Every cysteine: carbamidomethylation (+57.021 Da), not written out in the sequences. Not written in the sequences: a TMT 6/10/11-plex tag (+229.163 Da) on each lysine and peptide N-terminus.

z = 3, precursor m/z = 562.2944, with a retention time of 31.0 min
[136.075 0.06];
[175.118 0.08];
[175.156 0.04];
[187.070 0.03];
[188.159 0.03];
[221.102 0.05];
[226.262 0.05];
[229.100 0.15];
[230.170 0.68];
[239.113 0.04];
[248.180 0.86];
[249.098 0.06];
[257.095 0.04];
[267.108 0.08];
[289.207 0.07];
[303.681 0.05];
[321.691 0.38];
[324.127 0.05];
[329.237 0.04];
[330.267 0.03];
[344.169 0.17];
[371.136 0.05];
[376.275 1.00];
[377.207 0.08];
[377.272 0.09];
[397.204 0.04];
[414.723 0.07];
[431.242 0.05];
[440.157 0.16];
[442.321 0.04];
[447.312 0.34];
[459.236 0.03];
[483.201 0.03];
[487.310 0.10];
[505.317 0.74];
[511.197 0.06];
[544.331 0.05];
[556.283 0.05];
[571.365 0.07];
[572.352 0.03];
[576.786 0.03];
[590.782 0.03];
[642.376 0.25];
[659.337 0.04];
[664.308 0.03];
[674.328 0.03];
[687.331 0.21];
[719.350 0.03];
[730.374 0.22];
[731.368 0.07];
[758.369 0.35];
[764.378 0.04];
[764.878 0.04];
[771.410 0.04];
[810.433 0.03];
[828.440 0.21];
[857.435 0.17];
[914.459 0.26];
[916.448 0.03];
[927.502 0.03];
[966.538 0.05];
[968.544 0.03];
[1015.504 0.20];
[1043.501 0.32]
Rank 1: CLN(-nh3)SAVGEHEK
Assignment confidence: 70%
Other possibilities: none found
Marked peaks: {"int(GE)": 187.070, "cleaved tag": 230.170, "int(EH-CO)": 239.113, "int(EH-H2O)": 249.098, "int(EH)": 267.108, "y3(2+)": 321.691, "int(GEH)": 324.127, "y1": 376.275, "y4-H2O(2+)": 377.207, "y5(2+)": 414.723, "y2-H2O": 487.310, "y2": 505.317, "b9(2+)": 590.782, "y3": 642.376, "a4": 659.337, "b4": 687.331, "a5": 730.374, "b5": 758.369, "y4": 771.410, "y5-H2O": 810.433, "y5": 828.440, "b6": 857.435, "b7": 914.459, "y6": 927.502, "a8": 1015.504, "b8": 1043.501}

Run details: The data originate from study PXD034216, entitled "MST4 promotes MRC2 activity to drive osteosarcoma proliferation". Origin (species): Homo sapiens. The protein sample was treated with trypsin for digestion. Mass spectrometer Orbitrap Fusion, fragmentation HCD.